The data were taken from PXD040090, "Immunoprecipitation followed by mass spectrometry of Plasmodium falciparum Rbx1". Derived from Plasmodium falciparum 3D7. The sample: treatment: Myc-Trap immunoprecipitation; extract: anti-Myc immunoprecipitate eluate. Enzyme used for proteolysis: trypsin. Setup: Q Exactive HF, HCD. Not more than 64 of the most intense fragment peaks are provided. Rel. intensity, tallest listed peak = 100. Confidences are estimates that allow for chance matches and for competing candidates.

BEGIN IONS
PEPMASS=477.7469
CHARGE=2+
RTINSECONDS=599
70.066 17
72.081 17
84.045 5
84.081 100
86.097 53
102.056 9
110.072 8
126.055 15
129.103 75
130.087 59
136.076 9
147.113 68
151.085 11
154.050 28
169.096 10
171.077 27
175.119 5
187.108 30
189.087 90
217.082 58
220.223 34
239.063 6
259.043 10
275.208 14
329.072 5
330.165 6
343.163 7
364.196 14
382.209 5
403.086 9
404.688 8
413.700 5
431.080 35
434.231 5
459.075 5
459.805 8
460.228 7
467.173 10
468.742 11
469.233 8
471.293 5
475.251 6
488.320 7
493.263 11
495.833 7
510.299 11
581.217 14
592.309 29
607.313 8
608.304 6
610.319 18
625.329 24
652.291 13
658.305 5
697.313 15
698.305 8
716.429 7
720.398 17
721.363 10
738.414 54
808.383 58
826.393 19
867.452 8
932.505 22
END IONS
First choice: SEIDNVKK with a sodium ion in place of a proton (+21.982 Da); the site is not settled (0.90)
Protein match: Keratin, type II cytoskeletal 1 (KRT1, P04264)
Residues: 410-417
Organism: Homo sapiens
Fragment annotation: 147.113 (y1 +K), 275.208 (y2 +K), 488.320 (y4 +NV), 625.329 (y5 +D[Cation:Na]), 738.414 (y6 +I), 867.452 (y7 +E), 434.231 (y7^2), 217.082 (b2 +SE), 330.165 (b3 +I), 467.173 (b4 +D[Cation:Na]), 581.217 (b5 +N), 808.383 (b7 +VK), 129.103 (y1-H2O), 130.087 (y1-NH3), 471.293 (y4-NH3), 607.313 (y5-H2O), 608.304 (y5-NH3), 720.398 (y6-H2O), 189.087 (a2), 468.742 (parent-H2O^2), 469.233 (parent-NH3^2), 72.081 (Imm-V), 84.045 (Imm-E-H2O), 84.081 (Imm-K-NH3), 86.097 (Imm-L/I), 102.056 (Imm-E)